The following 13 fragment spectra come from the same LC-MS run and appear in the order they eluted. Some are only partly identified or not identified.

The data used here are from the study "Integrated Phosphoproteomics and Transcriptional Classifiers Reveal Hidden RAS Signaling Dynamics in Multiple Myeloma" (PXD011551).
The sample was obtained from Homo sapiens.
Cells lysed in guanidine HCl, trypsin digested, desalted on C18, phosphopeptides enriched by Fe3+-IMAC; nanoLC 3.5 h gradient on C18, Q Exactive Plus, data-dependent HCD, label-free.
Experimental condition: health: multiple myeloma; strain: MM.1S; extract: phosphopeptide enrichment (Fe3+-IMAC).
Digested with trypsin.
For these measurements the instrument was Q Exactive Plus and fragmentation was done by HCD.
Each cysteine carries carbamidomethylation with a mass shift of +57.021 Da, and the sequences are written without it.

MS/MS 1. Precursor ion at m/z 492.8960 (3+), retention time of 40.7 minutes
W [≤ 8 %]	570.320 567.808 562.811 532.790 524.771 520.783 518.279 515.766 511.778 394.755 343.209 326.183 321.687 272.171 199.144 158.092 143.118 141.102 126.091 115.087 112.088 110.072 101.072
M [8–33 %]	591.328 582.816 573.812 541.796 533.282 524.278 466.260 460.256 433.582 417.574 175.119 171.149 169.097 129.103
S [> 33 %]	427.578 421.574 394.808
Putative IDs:
  VVQRS(ph)SLS(ph)RER - 0.45
  VVQRSS(ph)LS(ph)RER - 0.35
  VVQRS(ph)S(ph)LSRER - 0.10
These differ only in where the modification sits.
Marked peaks (first sequence): 101.07 = immonium Q, 112.09 = immonium R-NH3, 158.09 = y1-NH3, 171.15 = a2, 175.12 = y1, 199.14 = b2, 321.69 = y5-H3PO4++, 460.26 = y3

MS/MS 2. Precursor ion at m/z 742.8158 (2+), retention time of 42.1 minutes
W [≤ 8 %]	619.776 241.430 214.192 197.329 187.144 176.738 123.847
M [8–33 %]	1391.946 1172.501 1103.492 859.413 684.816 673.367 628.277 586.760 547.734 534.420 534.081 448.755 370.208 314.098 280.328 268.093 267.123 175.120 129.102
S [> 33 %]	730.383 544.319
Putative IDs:
  LTS(ph)DEEGEPSGKR - 0.98
Modified residues: phosphorylation on S3 | Molecular formula: C56H94N17O28P | Monoisotopic mass: 1483.6192 Da | Precursor error: -1.4 ppm
Marked peaks: 175.12 = y1, 187.14 = a2, 370.21 = PSGK internal, 544.32 = y5, 586.76 = y11-H3PO4++, 673.37 = y6, 730.38 = y7, 859.41 = y8, 1103.49 = y10, 1172.50 = y11-H3PO4

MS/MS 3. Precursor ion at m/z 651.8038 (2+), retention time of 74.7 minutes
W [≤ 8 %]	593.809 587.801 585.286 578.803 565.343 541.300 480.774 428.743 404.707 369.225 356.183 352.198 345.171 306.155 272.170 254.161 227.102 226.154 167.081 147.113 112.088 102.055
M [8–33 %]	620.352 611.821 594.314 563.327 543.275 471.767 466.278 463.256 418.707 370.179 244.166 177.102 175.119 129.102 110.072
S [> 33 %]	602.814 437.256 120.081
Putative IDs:
  FDS(ph)PRGPPPPR - 0.99
Modified residues: phosphorylation on S3 | Molecular formula: C55H84N17O18P | Monoisotopic mass: 1301.5918 Da | Precursor error: +1.0 ppm
Marked peaks: 112.09 = immonium R-NH3, 120.08 = immonium F, 175.12 = y1, 254.16 = y2-H2O, 272.17 = y2, 352.20 = y3-NH3, 369.23 = y3, 370.18 = b7-H3PO4++, 418.71 = b8-H3PO4++, 428.74 = y8-NH3++, 437.26 = y8++, 466.28 = y4, 471.77 = y9-H3PO4++, 563.33 = y5, 602.81 = precursor-H3PO4++, 620.35 = y6

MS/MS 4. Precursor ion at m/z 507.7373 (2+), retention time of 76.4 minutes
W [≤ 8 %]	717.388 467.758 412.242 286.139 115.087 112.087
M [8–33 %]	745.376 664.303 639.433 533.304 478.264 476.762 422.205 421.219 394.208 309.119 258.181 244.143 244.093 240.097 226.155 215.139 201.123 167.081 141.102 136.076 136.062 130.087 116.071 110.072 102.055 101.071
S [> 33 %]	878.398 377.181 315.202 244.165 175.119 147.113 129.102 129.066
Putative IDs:
  QQS(ph)LYAPK - 0.99
Modified residues: phosphorylation on S3 | Molecular formula: C42H68N11O16P | Monoisotopic mass: 1013.4583 Da | Precursor error: +1.7 ppm
Marked peaks: 101.07 = a1, 129.10 = y1-H2O, 130.09 = y1-NH3, 136.08 = immonium Y, 147.11 = y1, 226.16 = y2-H2O, 240.10 = b2-NH3, 244.17 = y2, 315.20 = y3, 478.26 = y4

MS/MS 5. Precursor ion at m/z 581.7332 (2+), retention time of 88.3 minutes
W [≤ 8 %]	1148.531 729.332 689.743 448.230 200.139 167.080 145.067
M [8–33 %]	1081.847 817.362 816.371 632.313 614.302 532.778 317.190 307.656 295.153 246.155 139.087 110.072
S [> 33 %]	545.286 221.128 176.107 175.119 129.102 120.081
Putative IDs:
  FTSDS(ph)PMAAR - 0.90
  FTS(ph)DSPMAAR - 0.05
These differ only in where the modification sits.
Modified residues: phosphorylation on S5 | Molecular formula: C45H72N13O19PS | Monoisotopic mass: 1161.4526 Da | Precursor error: -0.6 ppm
Marked peaks (first sequence): 120.08 = immonium F, 175.12 = y1, 221.13 = a2, 246.16 = y2, 307.66 = y6-H3PO4++, 317.19 = y3, 448.23 = y4, 545.29 = y5, 614.30 = y6-H3PO4, 729.33 = y7-H3PO4, 816.37 = y8-H3PO4

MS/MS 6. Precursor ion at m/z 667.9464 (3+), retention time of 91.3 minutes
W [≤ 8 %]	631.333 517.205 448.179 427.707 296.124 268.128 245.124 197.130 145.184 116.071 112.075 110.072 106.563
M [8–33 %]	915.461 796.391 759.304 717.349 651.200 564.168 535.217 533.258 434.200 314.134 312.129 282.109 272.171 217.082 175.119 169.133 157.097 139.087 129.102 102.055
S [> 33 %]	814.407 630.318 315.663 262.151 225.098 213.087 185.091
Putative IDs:
  SHSPSS(ph)PDPDTPSPVGDSR - 0.60
  SHSPS(ph)SPDPDTPSPVGDSR - 0.25
  SHSPSSPDPDT(ph)PSPVGDSR - 0.10
These differ only in where the modification sits.
Marked peaks (first sequence): 110.07 = immonium H, 129.10 = VG-CO internal, 157.10 = VG internal, 169.13 = PV-CO internal, 175.12 = y1, 185.09 = SP internal, 197.13 = PV internal, 213.09 = PD internal, 217.08 = DT internal, 225.10 = b2, 245.12 = y2-NH3, 262.15 = y2, 296.12 = PDT-H2O internal, 312.13 = b3, 314.13 = PDT internal, 315.66 = y6++, 434.20 = y4, 533.26 = y5, 564.17 = PSS(ph)PD internal, 630.32 = y6, 717.35 = y7, 796.39 = y8-H2O, 814.41 = y8, 915.46 = y9

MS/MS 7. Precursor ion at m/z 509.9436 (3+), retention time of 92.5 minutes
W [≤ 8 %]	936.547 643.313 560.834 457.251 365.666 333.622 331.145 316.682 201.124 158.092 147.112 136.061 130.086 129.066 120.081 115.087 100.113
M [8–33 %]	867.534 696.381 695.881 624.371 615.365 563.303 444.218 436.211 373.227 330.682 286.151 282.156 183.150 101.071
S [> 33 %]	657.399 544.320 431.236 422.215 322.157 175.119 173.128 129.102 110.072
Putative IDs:
  TVHRS(ph)PLLLGAQR - 0.98
Modified residues: phosphorylation on S5 | Molecular formula: C63H111N22O20P | Monoisotopic mass: 1526.8083 Da | Precursor error: +0.5 ppm
Marked peaks: 101.07 = immonium Q, 110.07 = immonium H, 129.07 = GA internal, 158.09 = y1-NH3, 173.13 = a2, 175.12 = y1, 201.12 = b2, 282.16 = b5-H3PO4++, 286.15 = y2-NH3, 330.68 = b6-H3PO4++, 331.15 = b5++, 431.24 = y4, 436.21 = b7++, 544.32 = y5, 563.30 = b5-H3PO4, 615.37 = y11-H3PO4++, 657.40 = y6, 867.53 = y8

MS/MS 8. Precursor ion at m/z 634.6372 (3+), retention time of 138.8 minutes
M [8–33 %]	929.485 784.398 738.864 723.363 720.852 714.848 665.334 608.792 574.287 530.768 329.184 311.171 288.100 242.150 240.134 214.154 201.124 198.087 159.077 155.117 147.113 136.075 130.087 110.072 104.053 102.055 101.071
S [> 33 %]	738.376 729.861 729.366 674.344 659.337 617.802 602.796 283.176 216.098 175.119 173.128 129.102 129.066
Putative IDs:
  AGSLQLSSMSAGNSS(ph)LRR - 0.30
  AGSLQLSSMSAGNS(ph)SLRR - 0.30
  AGSLQLSSMS(ph)AGNSSLRR - 0.30
These differ only in where the modification sits.
Marked peaks (first sequence): 101.07 = a2, 104.05 = immonium M, 129.07 = b2, 159.08 = SA internal, 173.13 = SL-CO internal, 175.12 = y1, 198.09 = b3-H2O, 201.12 = SL internal, 214.15 = LQ-CO internal, 216.10 = b3, 242.15 = LQ internal, 311.17 = b4-H2O, 329.18 = b4, 530.77 = y10-H3PO4++, 574.29 = y11-H3PO4++, 617.80 = y12-H3PO4++, 674.34 = y13-H3PO4++, 738.38 = y14-H3PO4++, 929.49 = y9-H3PO4

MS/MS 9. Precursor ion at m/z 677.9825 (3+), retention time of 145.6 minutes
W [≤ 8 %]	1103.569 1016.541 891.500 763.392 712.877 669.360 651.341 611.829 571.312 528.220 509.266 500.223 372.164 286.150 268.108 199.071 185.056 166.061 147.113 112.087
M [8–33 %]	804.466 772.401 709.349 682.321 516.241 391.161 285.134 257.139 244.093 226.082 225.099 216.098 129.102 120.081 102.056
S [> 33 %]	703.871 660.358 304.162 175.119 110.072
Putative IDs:
  NEFHSPIGLTRPS(ph)PDER - 0.98
Modified residues: phosphorylation on S13 | Molecular formula: C84H131N26O31P | Monoisotopic mass: 2030.9211 Da | Precursor error: +2.2 ppm
Marked peaks: 102.06 = immonium E, 110.07 = immonium H, 112.09 = immonium R-NH3, 120.08 = immonium F, 175.12 = y1, 216.10 = a2, 225.10 = HS internal, 226.08 = b2-H2O, 244.09 = b2, 257.14 = FH-CO internal, 285.13 = FH internal, 286.15 = y2-H2O, 304.16 = y2, 372.16 = FHS internal, 391.16 = b3, 500.22 = a4, 516.24 = y4, 528.22 = b4, 611.83 = y11-H3PO4++, 660.36 = y12-H3PO4++, 682.32 = y6-H3PO4, 703.87 = y13-H3PO4++, 709.35 = y12++, 772.40 = y14-H3PO4++

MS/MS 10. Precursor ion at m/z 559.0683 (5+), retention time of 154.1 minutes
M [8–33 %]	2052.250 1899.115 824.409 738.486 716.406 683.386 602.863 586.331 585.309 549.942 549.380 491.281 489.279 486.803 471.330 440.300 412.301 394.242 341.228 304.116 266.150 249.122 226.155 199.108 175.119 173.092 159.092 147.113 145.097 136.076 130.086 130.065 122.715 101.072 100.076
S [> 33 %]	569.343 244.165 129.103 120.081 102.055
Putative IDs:
  RALVEFESNPEETREPGS(ph)PPSVQR - 0.80
  RALVEFESNPEET(ph)REPGSPPSVQR - 0.05
These differ only in where the modification sits.
Marked peaks (first sequence): 101.07 = immonium Q, 102.06 = immonium E, 120.08 = immonium F, 175.12 = y1, 341.23 = b3, 412.30 = a4, 440.30 = b4, 489.28 = y4, 569.34 = b5, 586.33 = y5, 683.39 = y6, 716.41 = b6, 824.41 = y15-H3PO4++

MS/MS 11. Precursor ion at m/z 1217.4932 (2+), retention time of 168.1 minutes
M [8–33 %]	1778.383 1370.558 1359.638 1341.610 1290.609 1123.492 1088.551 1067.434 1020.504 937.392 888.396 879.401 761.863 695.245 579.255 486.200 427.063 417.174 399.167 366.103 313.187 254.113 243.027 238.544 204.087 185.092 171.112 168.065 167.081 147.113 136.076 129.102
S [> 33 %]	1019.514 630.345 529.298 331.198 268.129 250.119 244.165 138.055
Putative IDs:
  YTPTS(ph)PSYS(ph)PSSPEYTPTSPK - 0.80
  YTPTSPS(ph)YS(ph)PSSPEYTPTSPK - 0.10
These differ only in where the modification sits.
Marked peaks (first sequence): 129.10 = y1-H2O, 136.08 = immonium Y, 147.11 = y1, 167.08 = PS-H2O internal, 185.09 = PS internal, 244.17 = y2, 313.19 = y3-H2O, 331.20 = y3, 366.10 = PTS(ph) internal, 529.30 = y5, 630.35 = y6, 761.86 = y14-H3PO4++, 937.39 = y17-H3PO4++, 1290.61 = y12, 1359.64 = y13-H3PO4

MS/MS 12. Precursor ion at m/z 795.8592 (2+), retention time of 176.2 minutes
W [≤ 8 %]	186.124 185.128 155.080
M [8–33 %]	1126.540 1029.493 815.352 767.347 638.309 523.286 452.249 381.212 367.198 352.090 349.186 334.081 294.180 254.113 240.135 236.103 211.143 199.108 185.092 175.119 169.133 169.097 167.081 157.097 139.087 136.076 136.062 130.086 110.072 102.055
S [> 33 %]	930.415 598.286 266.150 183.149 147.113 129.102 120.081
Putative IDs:
  LPSS(ph)PVYEDAASFK - 0.85
  LPS(ph)SPVYEDAASFK - 0.10
These differ only in where the modification sits.
Modified residues: phosphorylation on S4 | Molecular formula: C69H104N15O26P | Monoisotopic mass: 1589.7015 Da | Precursor error: +1.5 ppm
Marked peaks (first sequence): 102.06 = immonium E, 120.08 = immonium F, 129.10 = y1-H2O, 130.09 = y1-NH3, 136.08 = immonium Y, 147.11 = y1, 157.10 = PS-CO internal, 167.08 = PS-H2O internal, 183.15 = a2, 185.09 = PS internal, 211.14 = b2, 294.18 = y2, 334.08 = PSS(ph)-H2O internal, 352.09 = PSS(ph) internal, 367.20 = b4-H3PO4, 381.21 = y3, 452.25 = y4, 523.29 = y5, 598.29 = y11-H3PO4++, 638.31 = y6, 767.35 = y7, 930.42 = y8, 1029.49 = y9, 1126.54 = y10

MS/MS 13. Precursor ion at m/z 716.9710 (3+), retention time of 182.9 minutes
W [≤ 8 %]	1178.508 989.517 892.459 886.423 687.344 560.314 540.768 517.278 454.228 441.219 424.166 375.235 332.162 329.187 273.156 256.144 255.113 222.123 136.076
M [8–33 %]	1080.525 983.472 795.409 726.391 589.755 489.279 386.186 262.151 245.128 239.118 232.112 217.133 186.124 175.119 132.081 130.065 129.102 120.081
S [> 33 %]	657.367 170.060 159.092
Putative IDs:
  WPFSGKTS(ph)PPCS(ph)PANLSR - 0.70
  WPFS(ph)GKTSPPCS(ph)PANLSR - 0.25
  WPFSGKT(ph)SPPCS(ph)PANLSR - 0.05
These differ only in where the modification sits.
Marked peaks (first sequence): 120.08 = immonium F, 159.09 = immonium W, 175.12 = y1, 186.12 = GK internal, 217.13 = PF-CO internal, 245.13 = PF internal, 256.14 = a2, 262.15 = y2, 273.16 = SGK internal, 329.19 = y6++, 332.16 = PFS internal, 375.24 = y3, 489.28 = y4, 517.28 = PFSGK internal, 540.77 = y10-H3PO4++, 560.31 = y5, 589.76 = y10++, 657.37 = y6, 726.39 = y7-H3PO4, 886.42 = y8-H3PO4, 983.47 = y9-H3PO4, 1080.53 = y10-H3PO4, 1178.51 = y10